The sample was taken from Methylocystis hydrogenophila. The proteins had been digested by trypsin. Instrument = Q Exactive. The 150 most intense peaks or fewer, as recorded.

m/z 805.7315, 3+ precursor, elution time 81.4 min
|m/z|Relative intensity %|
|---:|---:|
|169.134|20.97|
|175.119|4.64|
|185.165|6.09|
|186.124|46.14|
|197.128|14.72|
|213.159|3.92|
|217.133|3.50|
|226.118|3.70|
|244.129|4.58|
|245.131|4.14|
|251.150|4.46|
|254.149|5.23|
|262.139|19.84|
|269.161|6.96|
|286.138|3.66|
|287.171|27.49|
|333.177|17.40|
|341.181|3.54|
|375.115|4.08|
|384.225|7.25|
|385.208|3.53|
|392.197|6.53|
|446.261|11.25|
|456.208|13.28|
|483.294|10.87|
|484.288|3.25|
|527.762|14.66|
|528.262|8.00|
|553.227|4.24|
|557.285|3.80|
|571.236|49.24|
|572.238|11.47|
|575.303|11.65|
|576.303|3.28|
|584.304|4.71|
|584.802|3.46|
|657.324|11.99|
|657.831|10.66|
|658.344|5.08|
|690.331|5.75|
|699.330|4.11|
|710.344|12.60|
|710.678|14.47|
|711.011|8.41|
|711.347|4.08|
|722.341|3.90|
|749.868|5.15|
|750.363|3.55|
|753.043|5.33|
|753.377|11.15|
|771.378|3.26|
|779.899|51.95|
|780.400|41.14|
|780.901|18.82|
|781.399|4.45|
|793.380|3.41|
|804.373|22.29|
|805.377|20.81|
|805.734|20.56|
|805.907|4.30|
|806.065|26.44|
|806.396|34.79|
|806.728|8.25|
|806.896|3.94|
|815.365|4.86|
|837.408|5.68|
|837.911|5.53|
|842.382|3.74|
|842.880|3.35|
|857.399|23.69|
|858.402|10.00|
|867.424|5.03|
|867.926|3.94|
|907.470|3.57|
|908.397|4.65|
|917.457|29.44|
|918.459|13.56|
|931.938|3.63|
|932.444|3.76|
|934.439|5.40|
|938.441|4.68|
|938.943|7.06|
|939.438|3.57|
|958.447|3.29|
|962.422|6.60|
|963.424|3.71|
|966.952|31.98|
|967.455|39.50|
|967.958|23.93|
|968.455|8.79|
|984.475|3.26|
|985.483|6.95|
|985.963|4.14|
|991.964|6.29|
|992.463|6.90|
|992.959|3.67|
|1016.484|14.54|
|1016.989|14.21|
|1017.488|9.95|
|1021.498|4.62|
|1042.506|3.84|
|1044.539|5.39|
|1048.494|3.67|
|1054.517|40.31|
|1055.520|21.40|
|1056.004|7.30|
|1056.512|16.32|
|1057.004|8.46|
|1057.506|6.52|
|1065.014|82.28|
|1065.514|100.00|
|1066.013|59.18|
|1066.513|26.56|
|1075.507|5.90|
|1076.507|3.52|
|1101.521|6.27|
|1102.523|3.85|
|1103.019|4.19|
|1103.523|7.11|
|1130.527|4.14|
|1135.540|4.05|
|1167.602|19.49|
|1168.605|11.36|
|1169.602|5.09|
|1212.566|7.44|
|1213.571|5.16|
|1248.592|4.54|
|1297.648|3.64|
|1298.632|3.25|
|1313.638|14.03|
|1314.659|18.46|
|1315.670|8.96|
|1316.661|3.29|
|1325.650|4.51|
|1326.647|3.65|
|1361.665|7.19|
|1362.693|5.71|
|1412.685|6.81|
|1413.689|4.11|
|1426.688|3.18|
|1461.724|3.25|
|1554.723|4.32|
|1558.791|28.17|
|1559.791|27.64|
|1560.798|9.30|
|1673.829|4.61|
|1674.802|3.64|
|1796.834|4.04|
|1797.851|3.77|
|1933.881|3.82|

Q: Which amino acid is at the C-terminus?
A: That is lysine (K).

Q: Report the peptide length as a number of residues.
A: 22 amino acid residues.

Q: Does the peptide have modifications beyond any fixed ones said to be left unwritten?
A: No modification to report.

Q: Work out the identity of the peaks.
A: y2 = 262.139; y3 = 333.177; y4 = 446.261; y5 = 575.303; y6 = 690.331; y8 = 917.457; y9 = 1054.517; y9(2+) = 527.762; y10 = 1167.602; y10(2+) = 584.304; y11 = 1314.659; y12 = 1461.724; y13 = 1558.791; y13(2+) = 779.899; y14 = 1673.829; y14(2+) = 837.408; y16(2+) = 938.441; y17(2+) = 966.952; y18(2+) = 1016.484; y19(2+) = 1065.014; y19(3+) = 710.344; y20(3+) = 753.043; b3 = 287.171; b4 = 384.225; b5 = 483.294; b9 = 857.399; b11 = 1101.521; b12 = 1248.592; b13 = 1361.665; b14(2+) = 749.868; y2-H2O = 244.129; y11-NH3 = 1297.648; y13-NH3(2+) = 771.378; y17-NH3(2+) = 958.447; y19-H2O(2+) = 1056.004; b3-H2O = 269.161; prec(3+) = 805.734; int PV-CO = 169.134; int GK = 186.124; int PV = 197.128; int LH = 251.150; int PVG = 254.149; int PVGS = 341.181; int GSDD = 375.115; int PFF = 392.197; int PVGSD = 456.208; int PVGSDD = 571.236; y9(2+) iso1 = 528.262; int PVGSDD iso1 = 572.238; y5 iso1 = 576.303; y10(2+) iso1 = 584.802; y19(3+) iso1 = 710.678; y19(3+) iso2 = 711.011; y19(3+) iso3 = 711.347; b14(2+) iso1 = 750.363; y20(3+) iso1 = 753.377; y13(2+) iso1 = 780.400; y13(2+) iso2 = 780.901; y13(2+) iso3 = 781.399; prec(3+) iso1 = 806.065; prec(3+) iso2 = 806.396; prec(3+) iso3 = 806.728; y14(2+) iso1 = 837.911; b9 iso1 = 858.402; y8 iso1 = 918.459; y16(2+) iso1 = 938.943; y16(2+) iso2 = 939.438; y17(2+) iso1 = 967.455; y17(2+) iso2 = 967.958; y17(2+) iso3 = 968.455; y18(2+) iso1 = 1016.989; y18(2+) iso2 = 1017.488; y9 iso1 = 1055.520; y19-H2O(2+) iso1 = 1056.512; y19(2+) iso1 = 1065.514; y19(2+) iso2 = 1066.013; y19(2+) iso3 = 1066.513; b11 iso1 = 1102.523; y10 iso1 = 1168.605; y10 iso2 = 1169.602; y11 iso1 = 1315.670; y13 iso1 = 1559.791; y13 iso2 = 1560.798

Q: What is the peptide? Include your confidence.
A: TGKPVGSDDPFFLHLNDELADK
Estimated probability: 0.99